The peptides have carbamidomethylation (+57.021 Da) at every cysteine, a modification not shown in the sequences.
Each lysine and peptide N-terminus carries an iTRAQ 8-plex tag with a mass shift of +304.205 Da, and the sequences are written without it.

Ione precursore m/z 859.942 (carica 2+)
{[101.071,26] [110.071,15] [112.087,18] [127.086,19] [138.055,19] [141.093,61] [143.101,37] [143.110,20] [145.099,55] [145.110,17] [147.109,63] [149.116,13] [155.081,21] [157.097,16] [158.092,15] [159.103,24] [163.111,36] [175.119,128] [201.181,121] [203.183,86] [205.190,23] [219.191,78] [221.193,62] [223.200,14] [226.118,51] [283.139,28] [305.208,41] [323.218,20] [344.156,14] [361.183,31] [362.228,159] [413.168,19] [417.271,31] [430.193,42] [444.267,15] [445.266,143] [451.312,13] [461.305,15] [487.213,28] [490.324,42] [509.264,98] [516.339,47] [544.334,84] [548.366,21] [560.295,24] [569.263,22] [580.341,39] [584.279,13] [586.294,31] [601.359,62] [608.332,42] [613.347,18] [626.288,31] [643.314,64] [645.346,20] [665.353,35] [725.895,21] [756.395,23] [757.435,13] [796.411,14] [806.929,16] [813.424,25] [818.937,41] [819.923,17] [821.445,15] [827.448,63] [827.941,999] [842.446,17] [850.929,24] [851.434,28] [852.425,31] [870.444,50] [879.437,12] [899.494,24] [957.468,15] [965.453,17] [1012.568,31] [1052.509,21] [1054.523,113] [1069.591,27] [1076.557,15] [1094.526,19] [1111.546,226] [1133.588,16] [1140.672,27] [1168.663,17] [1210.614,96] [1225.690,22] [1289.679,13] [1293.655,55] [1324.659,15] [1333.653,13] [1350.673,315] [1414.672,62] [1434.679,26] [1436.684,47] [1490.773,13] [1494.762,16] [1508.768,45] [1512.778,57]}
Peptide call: GM[Oxidation]VGPSGGLGPQGER [very high]
PTMs: oxidation on M2; Matched intensity: 56%; Bonds covered: 12 of 14; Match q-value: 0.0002
Fragment matches: [(101.071, "Q immonium"), (112.087, "R-NH3 immonium"), (158.092, "y1-NH3"), (175.119, "y1"), (283.139, "int(GPQ)"), (344.156, "y3-NH3"), (361.183, "y3"), (362.228, "b1"), (445.266, "b2-CH4SO"), (509.264, "b2"), (544.334, "b3-CH4SO"), (569.263, "y5-NH3"), (580.341, "a3"), (586.294, "y5"), (601.359, "b4-CH4SO"), (608.332, "b3"), (626.288, "y6-NH3"), (643.314, "y6"), (665.353, "b4"), (756.395, "y7"), (813.424, "y8"), (827.941, "p-CH4SO^2+"), (850.929, "p-H2O^2+"), (851.434, "p-NH3^2+"), (852.425, "y9-H2O"), (870.444, "y9"), (957.468, "y10"), (1012.568, "b9-CH4SO"), (1054.523, "y11"), (1069.591, "b10-CH4SO"), (1076.557, "b9"), (1094.526, "y12-NH3"), (1111.546, "y12"), (1133.588, "b10"), (1210.614, "y13"), (1293.655, "y14-CH4SO")]

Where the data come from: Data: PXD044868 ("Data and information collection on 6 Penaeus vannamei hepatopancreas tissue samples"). The sample derives from Penaeus vannamei. Sample details: material: hepatopancreas; treatment: white spot syndrome virus infection; time: 12 h post infection. enzyme=trypsin. Acquisition was done on Q Exactive HF.